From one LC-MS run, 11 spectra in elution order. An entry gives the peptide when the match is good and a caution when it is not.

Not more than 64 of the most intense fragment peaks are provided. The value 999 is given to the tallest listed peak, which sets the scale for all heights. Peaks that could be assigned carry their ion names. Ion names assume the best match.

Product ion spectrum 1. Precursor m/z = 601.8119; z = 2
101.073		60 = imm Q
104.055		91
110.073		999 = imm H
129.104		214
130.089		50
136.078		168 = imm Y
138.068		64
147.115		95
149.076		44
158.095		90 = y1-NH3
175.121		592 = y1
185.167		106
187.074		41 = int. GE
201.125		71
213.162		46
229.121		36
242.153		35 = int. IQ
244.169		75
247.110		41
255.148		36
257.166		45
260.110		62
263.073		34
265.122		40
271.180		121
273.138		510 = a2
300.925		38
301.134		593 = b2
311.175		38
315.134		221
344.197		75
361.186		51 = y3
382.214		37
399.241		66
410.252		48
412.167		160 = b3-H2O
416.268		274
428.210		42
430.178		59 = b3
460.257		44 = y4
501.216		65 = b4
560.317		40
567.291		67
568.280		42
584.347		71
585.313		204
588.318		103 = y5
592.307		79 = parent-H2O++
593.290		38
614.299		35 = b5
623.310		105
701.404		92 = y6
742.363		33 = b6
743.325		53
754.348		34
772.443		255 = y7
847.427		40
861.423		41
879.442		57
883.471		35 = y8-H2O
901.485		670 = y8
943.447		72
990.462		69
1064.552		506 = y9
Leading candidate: HYEAIQVGER picked at isotope +1
Match confidence: 99%
Could also be: none close
Mods: none; Precursor neutral mass: 1201.609 Da (M+1 peak)

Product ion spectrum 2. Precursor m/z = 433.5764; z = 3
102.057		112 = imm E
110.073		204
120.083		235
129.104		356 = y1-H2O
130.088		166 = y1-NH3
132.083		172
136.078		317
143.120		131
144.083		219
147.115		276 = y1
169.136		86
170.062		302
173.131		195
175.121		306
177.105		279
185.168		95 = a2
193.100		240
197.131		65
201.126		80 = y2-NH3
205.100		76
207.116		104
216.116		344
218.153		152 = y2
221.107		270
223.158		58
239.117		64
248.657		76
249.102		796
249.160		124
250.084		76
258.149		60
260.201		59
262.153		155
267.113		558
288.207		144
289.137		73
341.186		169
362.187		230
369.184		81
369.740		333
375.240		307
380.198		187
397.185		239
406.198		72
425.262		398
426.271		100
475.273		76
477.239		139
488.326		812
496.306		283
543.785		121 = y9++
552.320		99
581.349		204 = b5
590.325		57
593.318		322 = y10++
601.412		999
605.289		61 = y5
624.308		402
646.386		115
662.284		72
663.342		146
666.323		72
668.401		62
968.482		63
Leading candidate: IVRPDIEEEAK
Match confidence: 90%
Could also be: none close
Mods: none; Precursor mass error: +15.1 ppm; Protein's organism: Brochothrix thermosphacta; Precursor neutral mass: 1297.707 Da

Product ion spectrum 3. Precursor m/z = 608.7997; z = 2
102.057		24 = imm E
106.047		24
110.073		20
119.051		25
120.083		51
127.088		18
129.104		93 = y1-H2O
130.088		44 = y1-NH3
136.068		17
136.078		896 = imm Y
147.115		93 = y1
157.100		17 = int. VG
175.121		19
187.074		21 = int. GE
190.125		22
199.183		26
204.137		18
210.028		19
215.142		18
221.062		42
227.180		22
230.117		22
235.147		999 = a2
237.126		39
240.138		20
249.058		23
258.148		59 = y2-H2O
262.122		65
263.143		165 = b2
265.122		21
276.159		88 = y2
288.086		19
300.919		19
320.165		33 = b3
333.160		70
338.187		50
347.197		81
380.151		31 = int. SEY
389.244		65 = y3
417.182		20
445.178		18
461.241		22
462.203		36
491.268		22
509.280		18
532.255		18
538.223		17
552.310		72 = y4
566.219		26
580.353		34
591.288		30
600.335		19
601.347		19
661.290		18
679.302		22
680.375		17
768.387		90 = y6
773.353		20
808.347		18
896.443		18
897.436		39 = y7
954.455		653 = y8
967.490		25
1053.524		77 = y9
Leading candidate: YVGESEYLEK
Match confidence: 99%
Could also be: none close
Mods: none; Precursor mass error: +15.5 ppm; Protein's organism: Brochothrix thermosphacta; Precursor neutral mass: 1215.585 Da

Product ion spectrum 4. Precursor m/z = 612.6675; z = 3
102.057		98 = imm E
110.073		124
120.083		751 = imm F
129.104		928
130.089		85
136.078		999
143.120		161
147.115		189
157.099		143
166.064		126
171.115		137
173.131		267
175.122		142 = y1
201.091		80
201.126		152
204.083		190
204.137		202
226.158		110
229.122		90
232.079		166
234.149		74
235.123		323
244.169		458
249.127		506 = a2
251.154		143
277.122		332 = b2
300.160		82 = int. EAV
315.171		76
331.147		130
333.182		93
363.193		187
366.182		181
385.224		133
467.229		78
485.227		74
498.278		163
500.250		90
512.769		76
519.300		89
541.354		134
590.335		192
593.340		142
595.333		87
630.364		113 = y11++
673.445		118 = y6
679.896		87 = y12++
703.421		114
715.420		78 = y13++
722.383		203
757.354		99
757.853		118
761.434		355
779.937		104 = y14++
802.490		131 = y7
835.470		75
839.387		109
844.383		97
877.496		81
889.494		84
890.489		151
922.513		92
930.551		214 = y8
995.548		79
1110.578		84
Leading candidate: FEEAVETVQEASVLKR picked at isotope +1
Match confidence: 90%
Could also be: none close
Mods: none; Protein's organism: Brochothrix thermosphacta; Precursor neutral mass: 1834.981 Da (M+1 peak)

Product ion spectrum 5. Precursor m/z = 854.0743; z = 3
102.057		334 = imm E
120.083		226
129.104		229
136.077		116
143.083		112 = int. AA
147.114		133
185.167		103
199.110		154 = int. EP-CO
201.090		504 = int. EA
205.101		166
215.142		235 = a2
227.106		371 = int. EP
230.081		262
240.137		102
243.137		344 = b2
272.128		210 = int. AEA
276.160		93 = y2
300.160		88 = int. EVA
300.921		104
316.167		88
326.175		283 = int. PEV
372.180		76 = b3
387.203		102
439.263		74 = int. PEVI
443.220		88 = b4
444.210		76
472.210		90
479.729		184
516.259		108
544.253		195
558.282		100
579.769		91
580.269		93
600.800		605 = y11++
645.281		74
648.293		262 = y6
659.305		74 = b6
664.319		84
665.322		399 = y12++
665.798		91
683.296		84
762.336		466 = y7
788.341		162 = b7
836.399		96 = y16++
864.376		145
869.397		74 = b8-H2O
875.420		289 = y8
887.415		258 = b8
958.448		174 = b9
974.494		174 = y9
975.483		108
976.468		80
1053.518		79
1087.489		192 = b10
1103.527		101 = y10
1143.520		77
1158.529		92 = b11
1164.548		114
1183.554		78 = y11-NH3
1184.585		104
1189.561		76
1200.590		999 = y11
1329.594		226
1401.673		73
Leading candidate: LEEATDEVAEAAEPEVINGGEEKE picked at isotope +2
Match confidence: 99%
Could also be: none close
Mods: none; Protein's organism: Brochothrix thermosphacta; Precursor neutral mass: 2559.201 Da (M+2 peak)

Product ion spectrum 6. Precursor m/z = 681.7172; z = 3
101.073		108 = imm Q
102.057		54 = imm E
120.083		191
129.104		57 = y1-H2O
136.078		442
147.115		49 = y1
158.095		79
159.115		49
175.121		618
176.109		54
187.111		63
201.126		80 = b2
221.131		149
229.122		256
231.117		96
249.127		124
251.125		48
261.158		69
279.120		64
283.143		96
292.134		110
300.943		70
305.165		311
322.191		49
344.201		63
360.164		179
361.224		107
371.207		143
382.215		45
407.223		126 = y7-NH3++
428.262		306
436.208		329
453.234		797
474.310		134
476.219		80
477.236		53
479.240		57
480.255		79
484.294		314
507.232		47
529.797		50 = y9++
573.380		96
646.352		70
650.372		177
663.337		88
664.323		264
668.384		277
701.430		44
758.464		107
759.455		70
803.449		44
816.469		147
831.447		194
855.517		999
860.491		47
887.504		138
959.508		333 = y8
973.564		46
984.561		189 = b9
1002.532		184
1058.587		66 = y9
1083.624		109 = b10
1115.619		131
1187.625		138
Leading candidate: LSVSERLAQVEQELAELK picked at isotope +1
Match confidence: 35%
Could also be: none close
Precursor neutral mass: 2042.130 Da (M+1 peak)

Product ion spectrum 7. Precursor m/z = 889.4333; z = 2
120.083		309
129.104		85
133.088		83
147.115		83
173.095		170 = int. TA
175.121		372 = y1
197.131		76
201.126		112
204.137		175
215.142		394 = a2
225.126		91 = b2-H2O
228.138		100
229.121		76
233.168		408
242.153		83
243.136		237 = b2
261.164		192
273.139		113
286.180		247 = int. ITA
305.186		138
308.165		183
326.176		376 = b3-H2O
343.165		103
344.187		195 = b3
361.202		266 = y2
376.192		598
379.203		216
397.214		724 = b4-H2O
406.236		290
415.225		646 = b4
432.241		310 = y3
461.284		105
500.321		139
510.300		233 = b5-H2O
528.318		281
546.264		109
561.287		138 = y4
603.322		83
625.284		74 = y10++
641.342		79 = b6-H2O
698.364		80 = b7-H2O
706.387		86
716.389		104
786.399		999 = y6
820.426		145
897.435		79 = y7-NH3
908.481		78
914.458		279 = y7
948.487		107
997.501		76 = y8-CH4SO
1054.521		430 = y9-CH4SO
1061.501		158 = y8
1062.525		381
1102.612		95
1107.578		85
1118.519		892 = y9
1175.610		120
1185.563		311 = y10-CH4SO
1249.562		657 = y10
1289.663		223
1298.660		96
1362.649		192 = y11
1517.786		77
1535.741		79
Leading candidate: EITALMGM[Oxidation]QPQEAWR picked at isotope +1
Match confidence: 99%
Could also be: none close
Mods: oxidation on M8; Precursor neutral mass: 1776.852 Da (M+1 peak)

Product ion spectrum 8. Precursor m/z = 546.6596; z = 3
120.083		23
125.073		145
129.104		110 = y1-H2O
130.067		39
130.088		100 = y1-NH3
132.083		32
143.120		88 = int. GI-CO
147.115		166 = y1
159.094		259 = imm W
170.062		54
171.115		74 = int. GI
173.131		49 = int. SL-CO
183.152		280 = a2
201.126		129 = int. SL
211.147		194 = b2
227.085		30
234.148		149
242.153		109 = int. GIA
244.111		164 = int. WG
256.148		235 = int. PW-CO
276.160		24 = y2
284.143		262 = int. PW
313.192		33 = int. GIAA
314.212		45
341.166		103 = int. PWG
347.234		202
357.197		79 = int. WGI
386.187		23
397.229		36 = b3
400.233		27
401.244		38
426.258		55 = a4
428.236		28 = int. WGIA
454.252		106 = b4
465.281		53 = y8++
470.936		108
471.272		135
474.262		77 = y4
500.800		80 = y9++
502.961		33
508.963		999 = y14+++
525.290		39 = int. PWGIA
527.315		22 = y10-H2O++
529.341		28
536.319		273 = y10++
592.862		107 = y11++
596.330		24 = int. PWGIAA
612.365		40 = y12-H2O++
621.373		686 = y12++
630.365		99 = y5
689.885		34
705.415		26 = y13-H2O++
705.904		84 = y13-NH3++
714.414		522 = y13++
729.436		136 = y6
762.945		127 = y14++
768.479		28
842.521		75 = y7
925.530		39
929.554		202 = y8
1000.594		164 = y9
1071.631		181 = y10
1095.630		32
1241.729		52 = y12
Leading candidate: LPWGIAASLVRPTEK
Match confidence: 99%
Could also be: none close
Mods: none; Precursor mass error: +16.4 ppm; Precursor neutral mass: 1636.957 Da

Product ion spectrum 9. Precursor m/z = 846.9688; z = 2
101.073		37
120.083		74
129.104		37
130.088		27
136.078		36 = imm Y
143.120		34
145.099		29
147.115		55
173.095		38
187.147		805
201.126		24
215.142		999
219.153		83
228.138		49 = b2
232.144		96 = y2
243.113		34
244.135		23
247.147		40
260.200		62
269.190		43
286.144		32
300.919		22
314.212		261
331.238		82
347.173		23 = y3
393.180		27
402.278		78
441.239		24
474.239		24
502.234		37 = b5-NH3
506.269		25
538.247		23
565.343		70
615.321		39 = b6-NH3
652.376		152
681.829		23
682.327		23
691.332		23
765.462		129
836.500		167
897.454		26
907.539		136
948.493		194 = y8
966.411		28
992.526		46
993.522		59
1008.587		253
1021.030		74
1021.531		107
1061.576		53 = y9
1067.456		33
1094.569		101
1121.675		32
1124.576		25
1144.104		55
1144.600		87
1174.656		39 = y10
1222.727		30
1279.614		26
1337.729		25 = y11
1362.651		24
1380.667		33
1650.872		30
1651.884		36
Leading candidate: LNAGYLLPYVELN[Deamidated]GR
Match confidence: 75%
Could also be: none close
Precursor neutral mass: 1691.923 Da

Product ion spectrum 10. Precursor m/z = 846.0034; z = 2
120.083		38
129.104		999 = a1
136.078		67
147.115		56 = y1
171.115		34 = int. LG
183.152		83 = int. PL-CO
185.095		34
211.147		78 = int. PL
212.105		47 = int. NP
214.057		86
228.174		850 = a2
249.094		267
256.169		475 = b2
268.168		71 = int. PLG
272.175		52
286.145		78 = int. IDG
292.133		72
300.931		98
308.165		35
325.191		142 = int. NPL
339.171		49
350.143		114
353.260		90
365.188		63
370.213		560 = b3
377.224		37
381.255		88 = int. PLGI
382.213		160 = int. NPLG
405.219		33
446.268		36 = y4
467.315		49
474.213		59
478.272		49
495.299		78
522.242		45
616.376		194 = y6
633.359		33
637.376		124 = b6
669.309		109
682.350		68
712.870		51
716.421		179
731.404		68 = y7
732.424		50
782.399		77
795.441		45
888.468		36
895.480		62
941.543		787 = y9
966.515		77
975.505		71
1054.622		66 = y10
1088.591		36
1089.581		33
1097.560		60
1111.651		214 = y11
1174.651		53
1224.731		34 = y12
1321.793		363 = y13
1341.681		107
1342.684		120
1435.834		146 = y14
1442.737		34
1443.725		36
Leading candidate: [Carbamidomethyl]-VVNPLGIPIDGLGEIK
Match confidence: 75%
Could also be: none close
Precursor neutral mass: 1689.992 Da

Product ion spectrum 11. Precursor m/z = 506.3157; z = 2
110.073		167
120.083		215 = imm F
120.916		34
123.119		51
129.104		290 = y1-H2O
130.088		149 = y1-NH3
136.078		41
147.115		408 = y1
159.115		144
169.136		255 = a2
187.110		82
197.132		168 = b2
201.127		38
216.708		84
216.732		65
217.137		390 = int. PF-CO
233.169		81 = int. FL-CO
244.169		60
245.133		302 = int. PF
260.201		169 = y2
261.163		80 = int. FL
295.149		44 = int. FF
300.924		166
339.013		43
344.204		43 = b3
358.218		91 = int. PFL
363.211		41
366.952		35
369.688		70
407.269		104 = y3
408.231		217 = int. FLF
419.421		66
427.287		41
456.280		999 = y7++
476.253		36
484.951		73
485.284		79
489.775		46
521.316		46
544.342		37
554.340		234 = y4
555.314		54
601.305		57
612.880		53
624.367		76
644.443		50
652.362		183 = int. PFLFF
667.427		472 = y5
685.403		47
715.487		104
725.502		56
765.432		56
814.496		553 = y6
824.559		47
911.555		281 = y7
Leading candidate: VPFLFFIK picked at isotope +1
Match confidence: 99%
Could also be: none close
Mods: none; Protein's organism: Brochothrix thermosphacta; Precursor neutral mass: 1010.617 Da (M+1 peak)

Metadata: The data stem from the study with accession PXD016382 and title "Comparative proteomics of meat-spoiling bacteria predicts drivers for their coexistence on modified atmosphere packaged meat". Sample conditions: material: bacterial cells; medium: meat simulation medium; time: exponential growth phase. Enzyme used for proteolysis: trypsin. Peptides were fragmented with HCD and the spectra were recorded on Q Exactive HF-X.